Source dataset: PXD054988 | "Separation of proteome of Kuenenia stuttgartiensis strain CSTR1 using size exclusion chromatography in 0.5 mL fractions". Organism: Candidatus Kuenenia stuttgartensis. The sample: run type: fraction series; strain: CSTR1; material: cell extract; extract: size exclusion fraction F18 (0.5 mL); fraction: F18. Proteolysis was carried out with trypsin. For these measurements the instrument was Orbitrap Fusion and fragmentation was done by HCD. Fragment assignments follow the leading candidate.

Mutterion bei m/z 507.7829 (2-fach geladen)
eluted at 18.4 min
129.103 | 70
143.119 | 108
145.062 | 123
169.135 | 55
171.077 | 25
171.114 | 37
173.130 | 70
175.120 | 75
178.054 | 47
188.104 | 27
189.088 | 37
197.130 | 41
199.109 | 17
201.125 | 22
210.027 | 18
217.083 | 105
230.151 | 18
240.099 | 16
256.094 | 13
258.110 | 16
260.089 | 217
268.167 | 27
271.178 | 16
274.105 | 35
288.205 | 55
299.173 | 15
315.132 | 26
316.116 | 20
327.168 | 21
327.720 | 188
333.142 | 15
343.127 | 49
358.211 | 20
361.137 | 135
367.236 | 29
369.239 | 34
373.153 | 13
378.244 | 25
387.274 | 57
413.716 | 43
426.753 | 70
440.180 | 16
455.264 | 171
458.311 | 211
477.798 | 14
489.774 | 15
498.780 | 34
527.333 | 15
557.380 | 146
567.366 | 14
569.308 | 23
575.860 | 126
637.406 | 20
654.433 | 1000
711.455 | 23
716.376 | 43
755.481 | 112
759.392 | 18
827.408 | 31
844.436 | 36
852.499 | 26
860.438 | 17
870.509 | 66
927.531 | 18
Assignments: {"654.433": "y6", "260.089": "b3", "458.311": "y4", "327.720": "y6²⁺", "455.264": "y9-H2O²⁺", "557.380": "y5", "361.137": "b4", "145.062": "b2", "755.481": "y7", "143.119": "internal VA-CO", "217.083": "internal DT", "175.120": "y1", "426.753": "y8-H2O²⁺", "870.509": "y8", "387.274": "y3", "169.135": "internal PV-CO", "288.205": "y2", "343.127": "b4-H2O", "197.130": "internal PV", "189.088": "internal DT-CO", "171.114": "internal VA", "274.105": "internal GDT", "369.239": "y7-H2O²⁺", "498.780": "precursor-H2O²⁺", "367.236": "internal PVAV", "268.167": "internal PVA", "852.499": "y8-H2O", "378.244": "y7²⁺", "637.406": "y6-NH3", "927.531": "y9", "199.109": "internal TP", "271.178": "y2-NH3", "440.180": "b5-H2O", "333.142": "a4", "256.094": "internal GDT-H2O"}
Call: SGDTPVAVIR, 0.99
Mods: none
Theoretical neutral mass: 1013.5506 Da
Precursor error: +0.7 ppm
Matched intensity: 80%